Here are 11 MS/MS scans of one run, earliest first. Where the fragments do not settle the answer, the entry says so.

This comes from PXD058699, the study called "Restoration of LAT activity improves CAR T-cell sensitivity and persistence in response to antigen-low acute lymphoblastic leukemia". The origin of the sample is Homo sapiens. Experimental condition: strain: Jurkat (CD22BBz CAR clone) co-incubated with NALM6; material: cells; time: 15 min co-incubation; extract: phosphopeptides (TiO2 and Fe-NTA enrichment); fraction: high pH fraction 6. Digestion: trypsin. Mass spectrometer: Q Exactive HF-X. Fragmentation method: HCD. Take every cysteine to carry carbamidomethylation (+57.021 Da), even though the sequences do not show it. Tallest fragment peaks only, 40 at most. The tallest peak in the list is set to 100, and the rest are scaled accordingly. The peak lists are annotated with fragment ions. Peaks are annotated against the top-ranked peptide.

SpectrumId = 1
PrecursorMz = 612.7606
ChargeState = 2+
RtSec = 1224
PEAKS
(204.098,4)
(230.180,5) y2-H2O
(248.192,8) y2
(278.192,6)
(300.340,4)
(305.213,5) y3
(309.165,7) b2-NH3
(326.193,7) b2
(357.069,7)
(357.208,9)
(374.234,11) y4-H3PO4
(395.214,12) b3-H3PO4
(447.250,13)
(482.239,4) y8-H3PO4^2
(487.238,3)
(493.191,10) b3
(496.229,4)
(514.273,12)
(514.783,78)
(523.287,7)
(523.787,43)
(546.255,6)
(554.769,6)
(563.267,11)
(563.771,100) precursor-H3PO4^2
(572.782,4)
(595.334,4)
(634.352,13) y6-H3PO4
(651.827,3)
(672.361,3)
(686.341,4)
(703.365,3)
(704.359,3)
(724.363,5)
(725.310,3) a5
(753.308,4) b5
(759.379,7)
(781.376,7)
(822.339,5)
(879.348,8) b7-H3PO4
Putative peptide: YR(+6.02)S(+79.97)PYS(+79.97)GPK(+4.03)
Conf.: 99%
Other candidates: none found
Calculated mass: 1223.5022 Da
Precursor mass error: +3.6 ppm
Protein's organism: Homo sapiens

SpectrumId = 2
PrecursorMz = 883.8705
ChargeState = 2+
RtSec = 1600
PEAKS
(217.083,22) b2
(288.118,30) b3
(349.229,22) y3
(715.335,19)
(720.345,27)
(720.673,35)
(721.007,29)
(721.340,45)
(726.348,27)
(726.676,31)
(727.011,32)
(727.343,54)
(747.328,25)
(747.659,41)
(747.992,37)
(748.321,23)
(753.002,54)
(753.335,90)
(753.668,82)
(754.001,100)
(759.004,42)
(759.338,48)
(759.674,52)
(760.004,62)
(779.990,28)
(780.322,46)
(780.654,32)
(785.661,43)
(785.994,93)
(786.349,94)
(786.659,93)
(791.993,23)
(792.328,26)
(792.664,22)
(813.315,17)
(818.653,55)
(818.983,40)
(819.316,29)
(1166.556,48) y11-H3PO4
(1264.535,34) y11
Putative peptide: SEAAGSPDQGSTYS(+79.97)PAR(+6.02)
Conf.: 40%
Other candidates: SEAAGSPDQGS(+79.97)TYSPAR(+6.02) - 10%; SEAAGSPDQGST(+79.97)YSPAR(+6.02) - 5%
The doubt is over which residue is modified.

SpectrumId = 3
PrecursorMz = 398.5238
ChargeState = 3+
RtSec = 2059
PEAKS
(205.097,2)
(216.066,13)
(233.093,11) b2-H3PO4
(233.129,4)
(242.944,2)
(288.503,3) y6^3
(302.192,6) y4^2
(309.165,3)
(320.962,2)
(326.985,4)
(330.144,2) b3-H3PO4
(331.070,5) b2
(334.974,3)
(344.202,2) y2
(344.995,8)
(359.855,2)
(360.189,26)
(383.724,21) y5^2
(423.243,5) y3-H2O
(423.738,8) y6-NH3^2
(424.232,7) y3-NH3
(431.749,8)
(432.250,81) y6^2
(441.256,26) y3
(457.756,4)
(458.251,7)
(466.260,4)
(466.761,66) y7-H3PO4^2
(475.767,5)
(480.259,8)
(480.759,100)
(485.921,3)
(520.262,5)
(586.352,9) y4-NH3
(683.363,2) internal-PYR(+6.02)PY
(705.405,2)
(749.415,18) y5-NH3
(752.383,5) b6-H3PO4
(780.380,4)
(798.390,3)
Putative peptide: YS(+79.97)PYR(+6.02)PYR(+6.02)
Conf.: 98%
Other candidates: none found
Calculated mass: 1192.5469 Da
Precursor mass error: +2.2 ppm
Protein's organism: Homo sapiens

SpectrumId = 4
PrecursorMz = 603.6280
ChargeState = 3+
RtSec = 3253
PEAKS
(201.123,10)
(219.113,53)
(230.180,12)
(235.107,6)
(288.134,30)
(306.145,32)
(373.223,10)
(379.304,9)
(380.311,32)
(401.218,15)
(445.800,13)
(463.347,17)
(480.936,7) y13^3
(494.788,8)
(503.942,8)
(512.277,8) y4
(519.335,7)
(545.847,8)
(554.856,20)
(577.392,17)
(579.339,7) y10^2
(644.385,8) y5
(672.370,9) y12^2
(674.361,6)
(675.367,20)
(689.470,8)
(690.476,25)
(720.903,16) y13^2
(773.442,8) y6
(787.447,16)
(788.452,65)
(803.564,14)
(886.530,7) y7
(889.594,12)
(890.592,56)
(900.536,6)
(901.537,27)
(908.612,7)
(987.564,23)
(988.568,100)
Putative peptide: NSS(+79.97)PGEASLLEK(+4.03)ETTR(+6.02)
Conf.: 65%
Other candidates: NS(+79.97)SPGEASLLEK(+4.03)ETTR(+6.02) - 20%
The doubt is over which residue is modified.
Protein's organism: Homo sapiens

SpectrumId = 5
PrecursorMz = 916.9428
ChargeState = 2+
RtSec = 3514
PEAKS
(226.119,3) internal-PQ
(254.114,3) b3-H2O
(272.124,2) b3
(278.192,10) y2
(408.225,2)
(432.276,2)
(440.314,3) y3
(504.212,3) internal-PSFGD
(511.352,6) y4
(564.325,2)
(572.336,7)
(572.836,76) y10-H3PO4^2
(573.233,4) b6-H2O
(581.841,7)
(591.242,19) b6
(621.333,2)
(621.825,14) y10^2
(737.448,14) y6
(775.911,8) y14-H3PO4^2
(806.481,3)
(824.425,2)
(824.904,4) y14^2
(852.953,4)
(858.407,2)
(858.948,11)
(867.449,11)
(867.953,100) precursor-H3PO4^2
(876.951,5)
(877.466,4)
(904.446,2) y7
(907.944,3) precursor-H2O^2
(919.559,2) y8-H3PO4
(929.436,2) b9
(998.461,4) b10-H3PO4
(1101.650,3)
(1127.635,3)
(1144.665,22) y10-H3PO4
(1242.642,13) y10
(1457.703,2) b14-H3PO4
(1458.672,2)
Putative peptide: SPSFGDPQLS(+79.97)PEAR(+6.02)PR(+6.02)
Conf.: 99%
Other candidates: none found
Calculated mass: 1831.8657 Da
Precursor mass error: +2.9 ppm
Protein's organism: Homo sapiens

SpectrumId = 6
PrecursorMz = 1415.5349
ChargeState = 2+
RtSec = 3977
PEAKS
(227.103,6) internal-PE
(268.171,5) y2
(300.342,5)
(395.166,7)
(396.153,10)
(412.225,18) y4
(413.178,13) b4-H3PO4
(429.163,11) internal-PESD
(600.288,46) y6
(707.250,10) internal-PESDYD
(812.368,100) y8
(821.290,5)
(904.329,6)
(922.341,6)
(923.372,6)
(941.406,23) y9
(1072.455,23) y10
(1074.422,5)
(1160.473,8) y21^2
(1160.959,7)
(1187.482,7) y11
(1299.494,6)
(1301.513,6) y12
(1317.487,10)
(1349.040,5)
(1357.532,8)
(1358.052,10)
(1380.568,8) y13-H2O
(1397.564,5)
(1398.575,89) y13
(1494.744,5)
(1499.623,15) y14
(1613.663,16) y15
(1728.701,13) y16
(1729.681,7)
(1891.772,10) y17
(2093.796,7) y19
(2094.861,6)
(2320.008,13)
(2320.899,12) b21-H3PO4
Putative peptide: QNST(+79.97)PESDYDNTPNDMEPDGMGSSR(+6.02)
Conf.: 65%
Other candidates: QNS(+79.97)TPESDYDNTPNDMEPDGMGSSR(+6.02) - 30%
The doubt is over which residue is modified.
Protein's organism: Homo sapiens

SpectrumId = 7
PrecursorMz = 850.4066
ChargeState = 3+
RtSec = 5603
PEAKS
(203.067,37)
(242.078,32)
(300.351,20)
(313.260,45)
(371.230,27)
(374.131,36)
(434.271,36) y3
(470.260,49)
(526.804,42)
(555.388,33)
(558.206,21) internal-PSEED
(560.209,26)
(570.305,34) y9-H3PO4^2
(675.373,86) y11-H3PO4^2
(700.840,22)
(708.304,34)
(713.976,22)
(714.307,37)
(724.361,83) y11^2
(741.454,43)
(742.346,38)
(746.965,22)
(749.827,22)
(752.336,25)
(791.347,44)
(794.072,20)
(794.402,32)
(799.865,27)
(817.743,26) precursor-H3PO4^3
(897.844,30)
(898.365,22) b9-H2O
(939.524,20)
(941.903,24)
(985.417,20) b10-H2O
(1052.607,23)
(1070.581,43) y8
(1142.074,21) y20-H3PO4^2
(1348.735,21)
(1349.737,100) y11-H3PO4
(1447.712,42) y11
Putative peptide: APSEEDSLSSVPIS(+79.97)PYK(+4.03)DEPWK(+4.03)
Conf.: 60%
Other candidates: none found

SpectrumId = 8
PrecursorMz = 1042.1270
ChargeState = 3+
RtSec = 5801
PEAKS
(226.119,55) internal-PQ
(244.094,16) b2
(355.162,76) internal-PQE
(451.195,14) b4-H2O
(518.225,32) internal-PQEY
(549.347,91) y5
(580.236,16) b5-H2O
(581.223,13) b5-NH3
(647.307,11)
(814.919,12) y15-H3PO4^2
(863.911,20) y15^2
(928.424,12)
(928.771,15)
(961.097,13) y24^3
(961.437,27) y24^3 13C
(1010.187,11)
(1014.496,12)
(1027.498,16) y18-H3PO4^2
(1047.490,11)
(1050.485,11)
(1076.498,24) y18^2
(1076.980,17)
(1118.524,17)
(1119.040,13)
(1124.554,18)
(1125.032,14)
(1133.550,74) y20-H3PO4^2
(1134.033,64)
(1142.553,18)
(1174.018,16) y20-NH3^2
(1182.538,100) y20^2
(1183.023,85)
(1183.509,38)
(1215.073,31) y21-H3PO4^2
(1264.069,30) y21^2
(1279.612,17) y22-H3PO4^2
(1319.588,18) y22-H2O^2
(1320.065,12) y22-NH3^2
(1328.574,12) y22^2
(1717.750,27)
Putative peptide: ENPQEYPDFYDFSNAACR(+6.02)PST(+79.97)PALSR(+6.02)
Conf.: 45%
Other candidates: ENPQEYPDFYDFSNAACR(+6.02)PS(+79.97)TPALSR(+6.02) - 25%; ENPQEYPDFYDFS(+79.97)NAACR(+6.02)PSTPALSR(+6.02) - 15%
The doubt is over which residue is modified.
Protein's organism: Homo sapiens

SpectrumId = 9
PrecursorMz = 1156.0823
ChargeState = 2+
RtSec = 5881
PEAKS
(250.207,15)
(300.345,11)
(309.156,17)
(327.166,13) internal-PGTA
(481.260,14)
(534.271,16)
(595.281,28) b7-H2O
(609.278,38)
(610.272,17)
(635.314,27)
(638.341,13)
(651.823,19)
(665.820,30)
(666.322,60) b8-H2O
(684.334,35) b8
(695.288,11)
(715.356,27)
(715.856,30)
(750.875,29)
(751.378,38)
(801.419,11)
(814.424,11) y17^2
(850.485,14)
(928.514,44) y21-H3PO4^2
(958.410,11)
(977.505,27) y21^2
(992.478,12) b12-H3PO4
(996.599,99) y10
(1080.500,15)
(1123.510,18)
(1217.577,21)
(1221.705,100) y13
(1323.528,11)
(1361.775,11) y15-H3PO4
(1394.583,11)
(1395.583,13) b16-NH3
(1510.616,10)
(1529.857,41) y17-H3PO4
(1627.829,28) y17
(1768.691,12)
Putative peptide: ATGQPGTAPAGT(+79.97)PGAPPLAGMAIVK
Conf.: 60%
Other candidates: none found

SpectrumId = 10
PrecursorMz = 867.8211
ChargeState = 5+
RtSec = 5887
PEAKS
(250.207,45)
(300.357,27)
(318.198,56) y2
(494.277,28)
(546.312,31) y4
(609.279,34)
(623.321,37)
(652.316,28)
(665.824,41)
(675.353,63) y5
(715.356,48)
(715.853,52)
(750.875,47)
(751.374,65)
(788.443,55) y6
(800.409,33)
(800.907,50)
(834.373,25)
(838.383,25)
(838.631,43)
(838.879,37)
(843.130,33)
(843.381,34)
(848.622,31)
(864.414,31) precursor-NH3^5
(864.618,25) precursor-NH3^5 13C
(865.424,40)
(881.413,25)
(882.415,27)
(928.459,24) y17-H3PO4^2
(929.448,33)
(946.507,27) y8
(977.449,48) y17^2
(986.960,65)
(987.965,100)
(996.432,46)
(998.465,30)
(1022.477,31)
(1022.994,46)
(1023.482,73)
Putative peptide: DSMEDEK(+4.03)K(+4.03)PVASPSATTVGTQTLPHSS(+79.97)SGFLDSALELDHR(+6.02)
Conf.: 20%
Other candidates: DSMEDEK(+4.03)K(+4.03)PVASPSATTVGTQTLPHSSS(+79.97)GFLDSALELDHR(+6.02) - 20%; DSMEDEK(+4.03)K(+4.03)PVASPSATTVGTQTLPHS(+79.97)SSGFLDSALELDHR(+6.02) - 15%
The doubt is over which residue is modified.

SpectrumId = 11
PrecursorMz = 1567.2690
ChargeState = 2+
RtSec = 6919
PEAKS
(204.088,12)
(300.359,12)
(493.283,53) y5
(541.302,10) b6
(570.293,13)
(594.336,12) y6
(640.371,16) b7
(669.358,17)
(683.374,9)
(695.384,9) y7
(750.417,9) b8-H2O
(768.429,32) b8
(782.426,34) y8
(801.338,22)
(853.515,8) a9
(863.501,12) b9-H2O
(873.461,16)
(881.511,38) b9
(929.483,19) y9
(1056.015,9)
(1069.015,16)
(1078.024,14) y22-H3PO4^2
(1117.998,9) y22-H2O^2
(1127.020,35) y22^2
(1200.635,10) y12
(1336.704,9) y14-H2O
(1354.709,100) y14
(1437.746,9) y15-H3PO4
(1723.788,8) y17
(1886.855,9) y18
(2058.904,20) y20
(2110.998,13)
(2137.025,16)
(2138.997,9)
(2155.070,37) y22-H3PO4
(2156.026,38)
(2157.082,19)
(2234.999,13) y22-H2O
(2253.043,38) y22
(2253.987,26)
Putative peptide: VVLGDGVQLPPGDYSTT(+79.97)PGGTLFSTTPGGTR(+6.02)
Conf.: 80%
Other candidates: VVLGDGVQLPPGDYS(+79.97)TTPGGTLFSTTPGGTR(+6.02) - 5%
The doubt is over which residue is modified.
Protein's organism: Homo sapiens